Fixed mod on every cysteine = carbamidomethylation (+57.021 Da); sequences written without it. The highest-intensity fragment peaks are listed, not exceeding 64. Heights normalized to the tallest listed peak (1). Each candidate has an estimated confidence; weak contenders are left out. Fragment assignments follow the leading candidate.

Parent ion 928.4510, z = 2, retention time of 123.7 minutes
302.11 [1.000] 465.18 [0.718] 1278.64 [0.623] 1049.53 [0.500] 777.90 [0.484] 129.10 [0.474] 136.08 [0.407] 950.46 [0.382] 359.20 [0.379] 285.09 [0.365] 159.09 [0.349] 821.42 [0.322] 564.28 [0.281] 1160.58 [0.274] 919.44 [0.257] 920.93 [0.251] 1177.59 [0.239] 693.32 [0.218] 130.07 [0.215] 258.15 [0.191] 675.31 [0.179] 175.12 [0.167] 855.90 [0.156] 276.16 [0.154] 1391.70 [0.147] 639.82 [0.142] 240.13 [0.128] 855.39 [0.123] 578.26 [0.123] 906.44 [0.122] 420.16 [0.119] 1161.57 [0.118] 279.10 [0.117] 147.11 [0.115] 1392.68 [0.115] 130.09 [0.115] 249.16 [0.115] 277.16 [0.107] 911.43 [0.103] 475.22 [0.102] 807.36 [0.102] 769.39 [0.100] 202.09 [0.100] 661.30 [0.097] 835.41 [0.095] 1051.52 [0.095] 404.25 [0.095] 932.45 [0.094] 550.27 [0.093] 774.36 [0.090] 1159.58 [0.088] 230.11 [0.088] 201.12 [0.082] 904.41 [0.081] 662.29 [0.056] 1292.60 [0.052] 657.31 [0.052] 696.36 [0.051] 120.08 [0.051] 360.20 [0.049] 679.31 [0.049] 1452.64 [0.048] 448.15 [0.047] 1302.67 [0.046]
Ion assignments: 147.11 y1, 276.16 y2, 404.25 y3, 564.28 y4, 693.32 y5, 821.42 y6, 950.46 y7, 1049.53 y8, 1177.59 y9, 1278.64 y10, 639.82 y10++, 696.36 y11++, 777.90 y12++, 835.41 y13++, 302.11 b2, 465.18 b3, 578.26 b4, 679.31 b5, 807.36 b6, 906.44 b7, 1452.64 b11, 855.39 b13++, 129.10 y1-H2O, 130.09 y1-NH3, 258.15 y2-H2O, 675.31 y5-H2O, 932.45 y7-H2O, 1159.58 y9-H2O, 1160.58 y9-NH3, 769.39 y12-NH3++, 661.30 b5-H2O, 550.27 a4, 919.44 prec-H2O++, 230.11 internal TQ, 249.16 internal YL-CO, 277.16 internal YL, 279.10 internal DY, 136.08 Imm-Y, 159.09 Imm-W, 855.90 b13++ 13C
Candidate: WDYLTQVEKECKEK
Estimated probability: 0.99
Elemental formula: C82H126N20O27S; Cleavages seen: 13 of 13; Organism: Homo sapiens; Measured neutral mass: 1854.887 Da; Order not shown by the fragments: none

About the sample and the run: Sample: Homo sapiens. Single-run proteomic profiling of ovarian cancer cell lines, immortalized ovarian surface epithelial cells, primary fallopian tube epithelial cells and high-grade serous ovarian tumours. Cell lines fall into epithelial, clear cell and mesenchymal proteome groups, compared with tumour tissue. The sample: material: cell line; strain: PEO1. The digestion used trypsin. MS2 fragmentation method: HCD.